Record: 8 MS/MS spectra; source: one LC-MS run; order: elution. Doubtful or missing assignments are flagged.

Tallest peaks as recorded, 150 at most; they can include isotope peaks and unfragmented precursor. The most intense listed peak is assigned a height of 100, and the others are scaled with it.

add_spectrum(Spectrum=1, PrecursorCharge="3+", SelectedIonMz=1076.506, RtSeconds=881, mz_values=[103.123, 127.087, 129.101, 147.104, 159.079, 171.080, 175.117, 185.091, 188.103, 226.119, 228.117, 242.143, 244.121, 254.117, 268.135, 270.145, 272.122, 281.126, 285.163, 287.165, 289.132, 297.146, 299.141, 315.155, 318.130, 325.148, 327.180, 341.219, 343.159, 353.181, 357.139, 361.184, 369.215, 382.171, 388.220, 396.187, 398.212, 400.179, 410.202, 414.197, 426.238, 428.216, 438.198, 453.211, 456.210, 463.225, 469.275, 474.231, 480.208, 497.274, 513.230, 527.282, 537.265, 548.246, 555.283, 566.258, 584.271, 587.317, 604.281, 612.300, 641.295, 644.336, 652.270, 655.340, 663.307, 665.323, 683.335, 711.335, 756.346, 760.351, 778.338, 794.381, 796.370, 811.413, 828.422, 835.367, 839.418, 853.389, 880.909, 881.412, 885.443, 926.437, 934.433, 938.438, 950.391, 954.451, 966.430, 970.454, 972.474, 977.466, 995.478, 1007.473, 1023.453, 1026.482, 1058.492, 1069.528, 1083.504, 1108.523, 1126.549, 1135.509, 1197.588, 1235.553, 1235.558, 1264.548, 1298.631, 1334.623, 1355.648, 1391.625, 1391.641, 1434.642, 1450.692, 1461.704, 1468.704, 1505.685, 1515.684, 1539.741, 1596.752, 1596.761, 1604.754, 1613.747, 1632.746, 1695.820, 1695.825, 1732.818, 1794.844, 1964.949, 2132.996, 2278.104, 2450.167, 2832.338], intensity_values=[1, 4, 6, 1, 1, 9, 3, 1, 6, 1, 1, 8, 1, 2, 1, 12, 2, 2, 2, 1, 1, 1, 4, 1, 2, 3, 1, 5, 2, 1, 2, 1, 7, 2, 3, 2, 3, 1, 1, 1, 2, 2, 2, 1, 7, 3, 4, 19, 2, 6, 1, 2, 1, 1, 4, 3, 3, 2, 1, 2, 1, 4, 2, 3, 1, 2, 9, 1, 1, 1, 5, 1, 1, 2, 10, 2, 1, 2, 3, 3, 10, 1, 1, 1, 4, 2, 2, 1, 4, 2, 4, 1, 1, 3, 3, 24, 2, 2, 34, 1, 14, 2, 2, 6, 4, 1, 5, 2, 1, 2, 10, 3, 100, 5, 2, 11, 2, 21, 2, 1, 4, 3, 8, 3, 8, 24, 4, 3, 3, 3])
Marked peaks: 175.117 = y1 +R, 361.184 = y3 +GE, 474.231 = y4 +P[+15.9949], 587.317 = y5 +L, 644.336 = y6 +G, 828.422 = y8 +PS, 885.443 = y9 +G, 972.474 = y10 +S, 1069.528 = y11 +P, 1126.549 = y12 +G, 1197.588 = y13 +A, 1298.631 = y14 +T, 1355.648 = y15 +G, 1468.704 = y16 +P[+15.9949], 1539.741 = y17 +A, 1596.761 = y18 +G, 1695.825 = y19 +V, 2832.338 = y31, 396.187 = b5, 566.258 = b7 +P[+15.9949]G, 663.307 = b8 +P, 778.338 = b9 +D, 1450.692 = y16-H2O, 839.418 = y19-H2O++, 281.126 = b4-H2O, 548.246 = b7-H2O, 1515.684 = b17-NH3, 1613.747 = b18-H2O, 127.087 = a2, 185.091 = int. PS, 226.119 = int. AGP, 270.145 = int. P[+15.9949]GV, 272.122 = int. P[+15.9949]GT, 325.148 = int. GPP[+15.9949]G, 343.159 = int. AP[+15.9949]GT, 357.139 = int. GEP[+15.9949]G, 369.215 = int. P[+15.9949]GVV, 426.238 = int. P[+15.9949]GVVG, 428.216 = int. KGEP[+15.9949], 480.208 = int. PP[+15.9949]GPD, 497.274 = int. P[+15.9949]GVVGA
Candidate: GPSGPP[+15.9949]GPDGNKGEP[+15.9949]GVVGAP[+15.9949]GTAGPSGPSGLP[+15.9949]GER
How sure: likely

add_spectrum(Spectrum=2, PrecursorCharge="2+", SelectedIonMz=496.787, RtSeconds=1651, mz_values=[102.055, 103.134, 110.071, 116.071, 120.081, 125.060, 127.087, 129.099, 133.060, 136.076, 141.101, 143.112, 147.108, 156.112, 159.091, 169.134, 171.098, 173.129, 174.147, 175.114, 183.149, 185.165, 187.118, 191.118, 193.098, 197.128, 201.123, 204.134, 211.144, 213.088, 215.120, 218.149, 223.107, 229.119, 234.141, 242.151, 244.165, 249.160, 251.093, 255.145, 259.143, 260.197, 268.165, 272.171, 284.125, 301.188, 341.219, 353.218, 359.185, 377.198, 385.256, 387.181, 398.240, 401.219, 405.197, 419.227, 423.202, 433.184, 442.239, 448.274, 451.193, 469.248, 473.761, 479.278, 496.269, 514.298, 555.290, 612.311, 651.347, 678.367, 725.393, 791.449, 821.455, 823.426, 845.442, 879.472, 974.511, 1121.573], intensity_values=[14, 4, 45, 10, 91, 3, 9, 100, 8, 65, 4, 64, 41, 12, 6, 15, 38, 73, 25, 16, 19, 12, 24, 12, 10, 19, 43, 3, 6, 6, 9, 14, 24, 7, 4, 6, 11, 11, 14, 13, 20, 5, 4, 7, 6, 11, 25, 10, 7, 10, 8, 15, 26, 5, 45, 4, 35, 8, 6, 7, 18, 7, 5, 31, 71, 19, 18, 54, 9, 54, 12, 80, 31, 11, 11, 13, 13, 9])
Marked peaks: 260.197 = y2 +LK, 651.347 = y6, 821.455 = y8 +GL, 341.219 = b4, 398.240 = b5 +G, 136.076 = immonium Y
Candidate: GLGLGYNGLK as its M+1 isotope
How sure: long shot

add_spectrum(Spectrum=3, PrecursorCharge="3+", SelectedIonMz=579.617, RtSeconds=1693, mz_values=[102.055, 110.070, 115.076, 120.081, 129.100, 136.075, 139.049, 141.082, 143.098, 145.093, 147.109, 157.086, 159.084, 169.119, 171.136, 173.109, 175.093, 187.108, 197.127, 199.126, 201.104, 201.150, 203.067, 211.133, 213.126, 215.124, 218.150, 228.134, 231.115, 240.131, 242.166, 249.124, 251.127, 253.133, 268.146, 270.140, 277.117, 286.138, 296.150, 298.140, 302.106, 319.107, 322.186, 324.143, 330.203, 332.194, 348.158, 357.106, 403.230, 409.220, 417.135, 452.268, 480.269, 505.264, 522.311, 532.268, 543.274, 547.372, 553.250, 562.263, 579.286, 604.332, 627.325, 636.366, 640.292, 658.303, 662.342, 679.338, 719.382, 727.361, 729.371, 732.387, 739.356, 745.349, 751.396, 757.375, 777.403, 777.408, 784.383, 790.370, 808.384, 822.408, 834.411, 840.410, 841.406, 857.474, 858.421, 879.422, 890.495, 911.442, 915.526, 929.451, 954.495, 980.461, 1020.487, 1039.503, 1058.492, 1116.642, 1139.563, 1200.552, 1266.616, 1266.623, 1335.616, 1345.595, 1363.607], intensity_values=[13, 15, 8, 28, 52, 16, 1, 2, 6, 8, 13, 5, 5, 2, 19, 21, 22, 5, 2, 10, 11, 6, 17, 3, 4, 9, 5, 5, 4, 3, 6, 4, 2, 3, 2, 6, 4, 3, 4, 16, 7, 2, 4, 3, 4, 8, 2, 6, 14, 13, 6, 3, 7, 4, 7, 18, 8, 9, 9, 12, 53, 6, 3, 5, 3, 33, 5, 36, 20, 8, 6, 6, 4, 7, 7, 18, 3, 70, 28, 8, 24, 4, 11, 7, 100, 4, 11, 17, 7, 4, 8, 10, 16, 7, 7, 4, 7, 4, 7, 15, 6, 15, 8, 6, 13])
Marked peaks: 218.150 = y2 +AK, 332.194 = y3 +N, 403.230 = y4 +A, 532.268 = y5 +E, 679.338 = y6 +F, 808.384 = y7 +E, 879.422 = y8 +A, 980.461 = y9 +T, 543.274 = b5, 658.303 = b6 +D, 757.375 = b7 +V, 858.421 = b8 +T, 929.451 = b9 +A, 1058.492 = b10 +E, 790.370 = y7-H2O, 1363.607 = y13-NH3, 640.292 = b6-H2O, 739.356 = b7-H2O, 840.410 = b8-H2O, 841.406 = b8-NH3, 911.442 = b9-H2O, 286.138 = int. LS[+27.9949]G, 348.158 = int. AEF, 102.055 = immonium E, 120.081 = immonium F
Candidate: KLS[+27.9949]GEDVTAEFEANAK
How sure: likely
Close rivals: [+27.9949]-KLSGEDVTAEFEANAK - long shot; K[+27.9949]LSGEDVTAEFEANAK - long shot
These differ only in where the modification sits.

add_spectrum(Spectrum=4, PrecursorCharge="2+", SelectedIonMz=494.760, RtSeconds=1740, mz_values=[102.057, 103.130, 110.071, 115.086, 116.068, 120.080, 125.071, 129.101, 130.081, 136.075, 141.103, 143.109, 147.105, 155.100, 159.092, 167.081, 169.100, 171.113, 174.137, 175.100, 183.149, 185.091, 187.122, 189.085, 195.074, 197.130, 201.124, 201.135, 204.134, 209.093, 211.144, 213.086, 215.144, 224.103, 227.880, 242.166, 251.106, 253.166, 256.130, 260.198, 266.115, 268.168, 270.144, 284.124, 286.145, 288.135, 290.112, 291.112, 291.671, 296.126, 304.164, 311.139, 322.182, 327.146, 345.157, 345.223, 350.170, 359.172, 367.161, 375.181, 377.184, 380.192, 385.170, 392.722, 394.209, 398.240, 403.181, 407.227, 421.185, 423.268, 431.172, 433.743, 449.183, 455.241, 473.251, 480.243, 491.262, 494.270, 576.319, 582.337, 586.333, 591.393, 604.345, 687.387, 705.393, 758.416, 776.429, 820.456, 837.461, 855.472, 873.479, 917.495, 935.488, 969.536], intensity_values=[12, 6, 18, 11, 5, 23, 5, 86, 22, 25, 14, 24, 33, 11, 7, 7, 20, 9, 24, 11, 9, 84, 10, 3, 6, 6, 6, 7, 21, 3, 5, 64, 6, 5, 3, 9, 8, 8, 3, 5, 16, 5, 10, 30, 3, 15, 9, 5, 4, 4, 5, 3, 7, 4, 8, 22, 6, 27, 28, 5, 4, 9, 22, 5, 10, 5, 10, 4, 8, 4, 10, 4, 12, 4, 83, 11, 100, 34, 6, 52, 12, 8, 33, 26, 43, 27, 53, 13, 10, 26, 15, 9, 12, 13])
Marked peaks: 204.134 = y2 +GK, 394.209 = y3 +W[+3.9949], 491.262 = y4 +P, 604.345 = y5 +L, 705.393 = y6 +T, 776.429 = y7 +A, 873.479 = y8 +P, 213.086 = b2 +DP, 284.124 = b3 +A, 385.170 = b4 +T, 129.101 = y1-H2O, 377.184 = y3-NH3, 473.251 = y4-H2O, 687.387 = y6-H2O, 758.416 = y7-H2O, 855.472 = y8-H2O, 195.074 = b2-H2O, 266.115 = b3-H2O, 367.161 = b4-H2O, 480.243 = b5-H2O, 185.091 = a2, 256.130 = a3, 183.149 = int. LP-CO, 211.144 = int. LP, 270.144 = int. PAT, 288.135 = int. PW[+3.9949], 345.157 = int. PW[+3.9949]G, 159.092 = immonium W
Candidate: DPATLPW[+3.9949]GK
How sure: very likely
Chemical formula: C45H69N11O14
Stretches of unproven order: G8-K9

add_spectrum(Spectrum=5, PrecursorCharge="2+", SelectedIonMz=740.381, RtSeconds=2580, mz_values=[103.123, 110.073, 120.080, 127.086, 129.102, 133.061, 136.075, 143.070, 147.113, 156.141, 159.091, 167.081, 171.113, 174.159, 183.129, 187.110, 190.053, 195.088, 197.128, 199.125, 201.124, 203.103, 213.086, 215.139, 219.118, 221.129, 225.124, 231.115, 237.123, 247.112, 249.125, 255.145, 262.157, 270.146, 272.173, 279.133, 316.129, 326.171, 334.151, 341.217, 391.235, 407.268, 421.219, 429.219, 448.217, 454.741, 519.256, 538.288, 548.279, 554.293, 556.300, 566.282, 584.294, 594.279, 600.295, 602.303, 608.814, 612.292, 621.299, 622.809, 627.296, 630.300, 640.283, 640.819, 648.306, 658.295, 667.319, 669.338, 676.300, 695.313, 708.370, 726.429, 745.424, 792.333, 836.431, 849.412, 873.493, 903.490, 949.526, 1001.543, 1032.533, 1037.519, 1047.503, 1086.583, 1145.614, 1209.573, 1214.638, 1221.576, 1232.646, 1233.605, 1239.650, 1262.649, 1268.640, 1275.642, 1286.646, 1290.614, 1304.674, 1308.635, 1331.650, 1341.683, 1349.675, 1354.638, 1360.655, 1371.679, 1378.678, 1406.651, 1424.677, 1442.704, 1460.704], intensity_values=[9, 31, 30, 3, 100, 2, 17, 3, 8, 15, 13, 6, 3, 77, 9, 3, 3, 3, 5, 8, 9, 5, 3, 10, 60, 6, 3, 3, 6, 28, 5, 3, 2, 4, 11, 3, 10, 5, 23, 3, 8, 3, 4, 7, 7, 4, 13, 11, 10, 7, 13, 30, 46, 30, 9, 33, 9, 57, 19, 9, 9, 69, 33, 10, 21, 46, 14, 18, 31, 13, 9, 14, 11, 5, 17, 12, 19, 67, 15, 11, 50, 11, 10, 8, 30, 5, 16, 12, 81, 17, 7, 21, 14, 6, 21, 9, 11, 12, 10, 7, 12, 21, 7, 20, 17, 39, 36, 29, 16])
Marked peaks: 448.217 = y4, 519.256 = y5 +A, 745.424 = y7 +LL, 903.490 = y9 +GT, 1032.533 = y10 +E, 1145.614 = y11 +L, 1232.646 = y12 +S, 247.112 = b2 +M[+15.9949]V, 1233.605 = b12, 1214.638 = y12-H2O, 270.146 = b3-CH4SO, 316.129 = b3-H2O, 429.219 = b4-H2O, 1286.646 = b13-H2O, 219.118 = a2
Candidate: M[+15.9949]VSLEGTLLADSAR as its M+1 isotope
How sure: near certain
Chemical formula: C61H107N17O23S
Stretches of unproven order: M1-V2, G6-T7, D11-S12, A13-R14

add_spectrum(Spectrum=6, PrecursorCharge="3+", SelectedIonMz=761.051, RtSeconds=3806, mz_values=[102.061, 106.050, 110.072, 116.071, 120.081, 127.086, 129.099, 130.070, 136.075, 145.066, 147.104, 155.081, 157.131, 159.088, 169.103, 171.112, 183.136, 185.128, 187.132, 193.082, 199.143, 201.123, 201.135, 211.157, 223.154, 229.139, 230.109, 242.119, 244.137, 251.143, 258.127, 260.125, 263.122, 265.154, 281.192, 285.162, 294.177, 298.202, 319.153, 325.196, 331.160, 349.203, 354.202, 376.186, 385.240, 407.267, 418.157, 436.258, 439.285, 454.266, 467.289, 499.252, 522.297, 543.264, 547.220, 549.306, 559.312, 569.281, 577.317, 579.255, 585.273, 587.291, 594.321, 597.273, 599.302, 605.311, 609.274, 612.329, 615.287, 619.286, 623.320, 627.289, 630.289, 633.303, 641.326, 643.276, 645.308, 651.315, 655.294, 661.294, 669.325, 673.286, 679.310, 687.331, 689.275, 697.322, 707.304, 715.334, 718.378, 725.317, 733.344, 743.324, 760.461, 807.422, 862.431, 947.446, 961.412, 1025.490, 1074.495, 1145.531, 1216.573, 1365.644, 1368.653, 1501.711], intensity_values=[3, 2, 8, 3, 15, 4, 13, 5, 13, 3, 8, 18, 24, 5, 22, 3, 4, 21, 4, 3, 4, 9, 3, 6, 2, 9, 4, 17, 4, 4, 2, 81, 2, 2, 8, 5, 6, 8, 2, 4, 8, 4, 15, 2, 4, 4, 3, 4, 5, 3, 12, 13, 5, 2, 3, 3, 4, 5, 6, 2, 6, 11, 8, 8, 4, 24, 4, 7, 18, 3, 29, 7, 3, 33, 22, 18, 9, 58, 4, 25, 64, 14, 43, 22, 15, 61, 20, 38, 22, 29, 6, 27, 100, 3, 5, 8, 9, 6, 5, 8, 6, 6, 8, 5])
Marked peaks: 106.050 = y1 +S, 260.125 = y3 +PG, 331.160 = y4 +A, 499.252 = y6 +PA, 612.329 = y7 +L, 185.128 = b2 +AI, 385.240 = b4 +IS, 862.431 = b9, 1025.490 = b10 +Y, 594.321 = y7-H2O, 157.131 = a2, 120.081 = immonium F, 136.075 = immonium Y
Candidate: AIISGSADFYSNTGALTLPAAPGS
How sure: very likely
Chemical formula: C101H157N25O35
Termini: one end was not made by the enzyme
Stretches of unproven order: A1-I2, I3-S4, G5-F9, S11-T17, P19-A20, P22-G23

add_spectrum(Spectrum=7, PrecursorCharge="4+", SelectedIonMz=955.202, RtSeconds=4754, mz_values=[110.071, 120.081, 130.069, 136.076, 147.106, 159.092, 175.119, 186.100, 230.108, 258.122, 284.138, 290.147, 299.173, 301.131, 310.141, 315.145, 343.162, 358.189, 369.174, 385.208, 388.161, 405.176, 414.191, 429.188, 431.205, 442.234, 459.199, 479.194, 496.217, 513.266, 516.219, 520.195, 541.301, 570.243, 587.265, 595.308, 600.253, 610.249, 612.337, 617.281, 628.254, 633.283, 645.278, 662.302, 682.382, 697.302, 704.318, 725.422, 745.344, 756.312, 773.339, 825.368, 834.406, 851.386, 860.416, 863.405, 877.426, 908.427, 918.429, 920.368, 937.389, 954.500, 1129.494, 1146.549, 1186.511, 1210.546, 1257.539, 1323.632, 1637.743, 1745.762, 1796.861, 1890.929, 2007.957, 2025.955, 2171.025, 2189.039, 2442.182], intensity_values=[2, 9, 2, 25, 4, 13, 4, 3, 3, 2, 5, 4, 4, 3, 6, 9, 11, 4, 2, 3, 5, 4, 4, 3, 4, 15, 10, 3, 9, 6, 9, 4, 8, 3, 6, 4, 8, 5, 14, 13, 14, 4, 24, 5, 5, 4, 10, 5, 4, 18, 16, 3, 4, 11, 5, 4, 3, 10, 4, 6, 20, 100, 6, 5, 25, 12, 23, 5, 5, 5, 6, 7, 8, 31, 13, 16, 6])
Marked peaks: 175.119 = y1 +R, 290.147 = y2 +D, 405.176 = y3 +D, 520.195 = y4 +D, 633.283 = y5 +L, 704.318 = y6 +A, 851.386 = y7 +F, 1129.494 = y9 +DY, 1186.511 = y10 +G, 1257.539 = y11 +A, 918.429 = y25+++, 908.427 = y32++++, 299.173 = b3 +QGI, 877.426 = b8, 2025.955 = b18, 2189.039 = b19 +Y, 369.174 = b4-NH3, 860.416 = b8-NH3, 834.406 = b15-H2O++, 1796.861 = b16-H2O, 2007.957 = b18-H2O, 2171.025 = b19-H2O, 2442.182 = b22-H2O, 343.162 = int. VAGD, 110.071 = immonium H, 120.081 = immonium F, 136.076 = immonium Y, 159.092 = immonium W
Candidate: QGISLTNYWSLTHPSEPNYLASVAGDYFALDDDR as its M+2 isotope
How sure: very likely
Chemical formula: C171H247N43O57
Stretches of unproven order: Q1-G2, S4-Y8, S10-N18, L20-V23, D26-Y27

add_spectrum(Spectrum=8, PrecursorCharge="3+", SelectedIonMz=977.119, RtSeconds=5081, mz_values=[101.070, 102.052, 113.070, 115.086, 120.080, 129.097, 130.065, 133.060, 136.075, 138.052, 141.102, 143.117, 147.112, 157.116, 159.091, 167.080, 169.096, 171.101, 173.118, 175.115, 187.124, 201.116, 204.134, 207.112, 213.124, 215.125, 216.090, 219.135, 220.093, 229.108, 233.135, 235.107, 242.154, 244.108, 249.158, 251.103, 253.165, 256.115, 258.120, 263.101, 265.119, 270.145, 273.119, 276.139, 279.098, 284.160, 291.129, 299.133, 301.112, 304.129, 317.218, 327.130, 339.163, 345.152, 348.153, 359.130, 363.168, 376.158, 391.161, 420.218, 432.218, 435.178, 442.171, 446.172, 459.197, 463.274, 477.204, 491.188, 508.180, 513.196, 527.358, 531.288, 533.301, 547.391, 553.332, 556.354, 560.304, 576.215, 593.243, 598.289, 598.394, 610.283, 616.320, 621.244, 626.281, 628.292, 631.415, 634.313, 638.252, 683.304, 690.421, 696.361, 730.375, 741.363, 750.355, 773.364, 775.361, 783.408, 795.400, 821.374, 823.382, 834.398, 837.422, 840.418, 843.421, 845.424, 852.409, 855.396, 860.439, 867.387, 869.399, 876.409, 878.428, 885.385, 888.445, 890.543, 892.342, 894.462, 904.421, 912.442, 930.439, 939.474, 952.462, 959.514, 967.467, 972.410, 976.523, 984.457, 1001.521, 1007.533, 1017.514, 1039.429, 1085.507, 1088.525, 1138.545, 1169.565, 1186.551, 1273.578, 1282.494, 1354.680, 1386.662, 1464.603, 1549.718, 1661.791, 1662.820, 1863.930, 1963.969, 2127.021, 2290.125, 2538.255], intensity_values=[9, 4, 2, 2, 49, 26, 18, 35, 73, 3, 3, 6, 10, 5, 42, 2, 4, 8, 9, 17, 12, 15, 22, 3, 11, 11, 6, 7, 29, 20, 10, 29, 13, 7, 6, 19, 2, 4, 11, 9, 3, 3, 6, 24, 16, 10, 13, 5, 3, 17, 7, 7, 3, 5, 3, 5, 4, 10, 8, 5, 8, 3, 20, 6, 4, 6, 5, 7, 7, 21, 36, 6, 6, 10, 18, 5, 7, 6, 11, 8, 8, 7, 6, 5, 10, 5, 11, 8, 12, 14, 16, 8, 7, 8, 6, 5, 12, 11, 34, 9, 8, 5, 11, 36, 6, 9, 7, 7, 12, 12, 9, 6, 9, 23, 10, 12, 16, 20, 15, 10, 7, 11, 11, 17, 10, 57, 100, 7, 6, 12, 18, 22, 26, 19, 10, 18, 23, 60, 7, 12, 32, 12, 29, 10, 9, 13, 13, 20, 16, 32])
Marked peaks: 885.385 = y7, 972.410 = y8 +S, 1085.507 = y9 +I, 1186.551 = y10 +T, 1273.578 = y11 +S, 1386.662 = y12 +L, 1549.718 = y13 +Y, 775.361 = y13++, 1662.820 = y14 +L, 888.445 = y15++ +L, 1963.969 = y17 +TS, 2127.021 = y18 +Y, 2290.125 = y19 +Y, 263.101 = b2 +DF, 491.188 = b4 +NN, 638.252 = b5 +F, 391.161 = y6-NH3++, 867.387 = y7-H2O, 628.292 = y11-H2O++, 823.382 = y14-NH3++, 359.130 = b3-H2O, 235.107 = a2, 101.070 = immonium Q, 120.080 = immonium F, 136.075 = immonium Y
Candidate: DFNNFYYTSLLYLSTISSDEQNHR as its M+2 isotope
How sure: near certain
Chemical formula: C131H187N33O44
Stretches of unproven order: D1-F2, T8-S9, S18-R24

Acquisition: Protease for the digest: trypsin.